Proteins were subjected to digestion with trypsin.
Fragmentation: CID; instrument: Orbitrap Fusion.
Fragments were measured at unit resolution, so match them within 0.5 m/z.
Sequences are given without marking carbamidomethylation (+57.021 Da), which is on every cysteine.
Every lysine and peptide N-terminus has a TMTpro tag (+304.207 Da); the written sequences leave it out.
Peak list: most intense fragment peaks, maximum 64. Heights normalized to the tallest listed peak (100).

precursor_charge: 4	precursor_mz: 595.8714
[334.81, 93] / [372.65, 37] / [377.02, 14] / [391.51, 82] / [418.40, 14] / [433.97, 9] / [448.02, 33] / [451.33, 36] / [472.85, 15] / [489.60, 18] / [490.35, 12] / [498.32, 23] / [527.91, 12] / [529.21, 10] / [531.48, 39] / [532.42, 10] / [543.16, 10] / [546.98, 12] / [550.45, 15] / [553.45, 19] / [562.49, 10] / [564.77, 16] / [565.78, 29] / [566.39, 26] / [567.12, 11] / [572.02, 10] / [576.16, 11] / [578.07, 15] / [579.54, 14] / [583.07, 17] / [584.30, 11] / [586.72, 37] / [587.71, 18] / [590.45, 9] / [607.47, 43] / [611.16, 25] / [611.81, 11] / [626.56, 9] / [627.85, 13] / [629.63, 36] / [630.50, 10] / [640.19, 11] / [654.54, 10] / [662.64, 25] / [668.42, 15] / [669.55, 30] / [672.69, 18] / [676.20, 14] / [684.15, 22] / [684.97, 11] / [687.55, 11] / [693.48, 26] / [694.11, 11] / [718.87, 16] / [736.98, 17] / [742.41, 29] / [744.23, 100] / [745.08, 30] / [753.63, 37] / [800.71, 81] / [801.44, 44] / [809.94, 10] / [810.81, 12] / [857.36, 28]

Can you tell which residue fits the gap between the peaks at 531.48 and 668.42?
Between the peaks lies a gap of 136.94, matching histidine (H), for which the residue mass is 137.06.

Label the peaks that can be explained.
334.81: b3++, 391.51: b4++, 418.40: b1, 448.02: b5++, 451.33: y1, 531.48: b2, 532.42: b2 13C, 550.45: y2, 562.49: b7++, 564.77: y8++, 607.47: y3, 629.63: y9++, 662.64: b9++, 668.42: b3, 693.48: y10++, 744.23: y11++, 800.71: y12++, 857.36: y13++ or y5

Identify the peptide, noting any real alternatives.
ILHLLTQEALSIHGVK (99%)

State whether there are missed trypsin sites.
None.

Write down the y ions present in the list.
y1, y2, y3, y8, y9, y10, y11 and y12.

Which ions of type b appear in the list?
b1, b2, b3, b4, b5, b7 and b9.

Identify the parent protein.
Delta-1-pyrroline-5-carboxylate synthase (ALDH18A1, P54886), residues 515 to 530.